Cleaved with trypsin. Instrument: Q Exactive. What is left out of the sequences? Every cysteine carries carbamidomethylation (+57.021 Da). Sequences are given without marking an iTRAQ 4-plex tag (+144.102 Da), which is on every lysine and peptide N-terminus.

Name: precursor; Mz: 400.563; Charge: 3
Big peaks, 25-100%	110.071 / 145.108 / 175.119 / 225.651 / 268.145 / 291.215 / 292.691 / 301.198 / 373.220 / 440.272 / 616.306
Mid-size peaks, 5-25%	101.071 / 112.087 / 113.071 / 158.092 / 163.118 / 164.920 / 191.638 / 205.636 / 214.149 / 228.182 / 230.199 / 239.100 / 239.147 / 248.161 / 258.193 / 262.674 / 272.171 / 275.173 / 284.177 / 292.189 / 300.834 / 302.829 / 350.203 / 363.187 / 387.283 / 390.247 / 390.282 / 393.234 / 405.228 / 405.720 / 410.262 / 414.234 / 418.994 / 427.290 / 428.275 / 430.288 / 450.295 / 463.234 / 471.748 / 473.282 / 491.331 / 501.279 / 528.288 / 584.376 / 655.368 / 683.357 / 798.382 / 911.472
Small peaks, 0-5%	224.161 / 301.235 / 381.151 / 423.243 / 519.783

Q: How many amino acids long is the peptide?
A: The peptide is 7 residues long.

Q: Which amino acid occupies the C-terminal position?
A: That is arginine (R).

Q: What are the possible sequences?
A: LDQDHKR, almost certain, 99%

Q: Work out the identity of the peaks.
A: {"immonium Q": 101.07, "immonium H": 110.07, "immonium R-17": 112.09, "intact tag": 145.11, "y1-17": 158.09, "y1": 175.12, "y2^2": 224.16, "a1": 230.20, "b1": 258.19, "y3-17^2": 284.18, "y3^2": 292.69, "y4^2": 350.20, "b2": 373.22, "internal-QDH": 381.15, "y5-18^2": 405.23, "y5-17^2": 405.72, "internal-HK": 410.26, "y5^2": 414.23, "y2-17": 430.29, "y6-17^2": 463.23, "y6^2": 471.75, "a3": 473.28, "b3": 501.28, "y3": 584.38, "b4": 616.31}

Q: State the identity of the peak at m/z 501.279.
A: Assignment for m/z 501.279: b3, i.e. the first 3 residues (LDQ), charge 1+.